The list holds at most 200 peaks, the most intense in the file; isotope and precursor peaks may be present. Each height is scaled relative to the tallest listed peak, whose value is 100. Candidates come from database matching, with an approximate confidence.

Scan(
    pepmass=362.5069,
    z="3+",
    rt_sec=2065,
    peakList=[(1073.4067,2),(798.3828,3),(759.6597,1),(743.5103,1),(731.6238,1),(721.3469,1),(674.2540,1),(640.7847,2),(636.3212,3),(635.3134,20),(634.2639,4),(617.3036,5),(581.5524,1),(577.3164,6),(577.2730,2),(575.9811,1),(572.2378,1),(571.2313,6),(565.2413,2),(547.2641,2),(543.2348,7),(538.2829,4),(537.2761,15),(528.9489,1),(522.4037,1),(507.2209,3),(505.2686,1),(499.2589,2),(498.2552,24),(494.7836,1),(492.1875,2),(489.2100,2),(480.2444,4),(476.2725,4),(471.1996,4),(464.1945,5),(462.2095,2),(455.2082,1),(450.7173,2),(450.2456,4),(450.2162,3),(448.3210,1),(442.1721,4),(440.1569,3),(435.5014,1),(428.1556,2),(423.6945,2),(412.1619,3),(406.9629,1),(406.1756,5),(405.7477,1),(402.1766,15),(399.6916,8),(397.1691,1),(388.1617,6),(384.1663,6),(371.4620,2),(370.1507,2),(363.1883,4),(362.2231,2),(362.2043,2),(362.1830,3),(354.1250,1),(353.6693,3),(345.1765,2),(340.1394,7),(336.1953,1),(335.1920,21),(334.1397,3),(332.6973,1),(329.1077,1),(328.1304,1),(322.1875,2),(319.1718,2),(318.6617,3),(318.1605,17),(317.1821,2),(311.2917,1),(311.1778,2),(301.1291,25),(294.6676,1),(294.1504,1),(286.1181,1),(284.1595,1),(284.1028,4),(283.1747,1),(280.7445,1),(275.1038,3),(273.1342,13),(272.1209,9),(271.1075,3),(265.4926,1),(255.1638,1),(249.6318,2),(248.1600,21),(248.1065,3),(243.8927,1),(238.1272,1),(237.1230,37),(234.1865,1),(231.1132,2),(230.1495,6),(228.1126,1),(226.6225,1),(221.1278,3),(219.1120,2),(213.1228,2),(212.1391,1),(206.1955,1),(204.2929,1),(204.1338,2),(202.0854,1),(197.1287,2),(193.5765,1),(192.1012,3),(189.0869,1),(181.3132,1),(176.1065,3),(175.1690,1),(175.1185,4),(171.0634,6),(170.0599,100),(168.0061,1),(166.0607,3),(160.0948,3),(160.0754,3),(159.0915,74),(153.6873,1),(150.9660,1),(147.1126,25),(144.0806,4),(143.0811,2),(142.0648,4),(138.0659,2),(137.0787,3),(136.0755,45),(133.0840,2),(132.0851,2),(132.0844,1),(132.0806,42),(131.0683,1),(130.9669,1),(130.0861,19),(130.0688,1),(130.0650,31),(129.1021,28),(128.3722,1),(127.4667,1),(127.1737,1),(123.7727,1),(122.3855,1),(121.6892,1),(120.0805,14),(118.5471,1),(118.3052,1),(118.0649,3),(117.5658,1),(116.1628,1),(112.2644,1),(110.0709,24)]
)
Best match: WTYHYSTK
Reliability: 99%
Formula: C52H68N12O14; Monoisotopic mass: 1084.4978 Da; Share of listed intensity explained: 43%; Protein match: P-selectin (SELP, P16109); Species: Homo sapiens; Order taken from the database: none
Annotated peaks:
  110.0709 imm. H
  129.1021 y(1)-H2O+
  130.0861 y(1)-NH3+
  136.0755 imm. Y
  137.0787 imm. Y M+1
  147.1126 y(1)+
  159.0915 imm. W
  160.0948 imm. W M+1
  230.1495 y(2)-H2O+
  248.1600 y(2)+
  249.6318 y(4)++
  317.1821 y(3)-H2O+
  318.1605 y(5)++
  318.6617 y(5)++ M+1
  335.1920 y(3)+
  336.1953 y(3)+ M+1
  370.1507 internal HYS-H2O
  384.1663 internal TYH-H2O
  388.1617 internal HYS
  399.6916 y(6)++
  402.1766 internal TYH
  450.2162 y(7)++
  450.7173 y(7)++ M+1
  464.1945 internal YHY
  480.2444 y(4)-H2O+
  489.2100 internal HYST
  498.2552 y(4)+
  499.2589 y(4)+ M+1
  565.2413 internal TYHY
  617.3036 y(5)-H2O+
  635.3134 y(5)+
  636.3212 y(5)+ M+1
  798.3828 y(6)+

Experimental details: The origin of the sample is Homo sapiens. Recorded for this sample: clinical group: histologically normal; time: adult; material: platelets; extract: SDS-PAGE gel protein fractionation; method: gel fractionation, LTQ Orbitrap Elite; fraction: 03. Spectra were acquired by HCD fragmentation.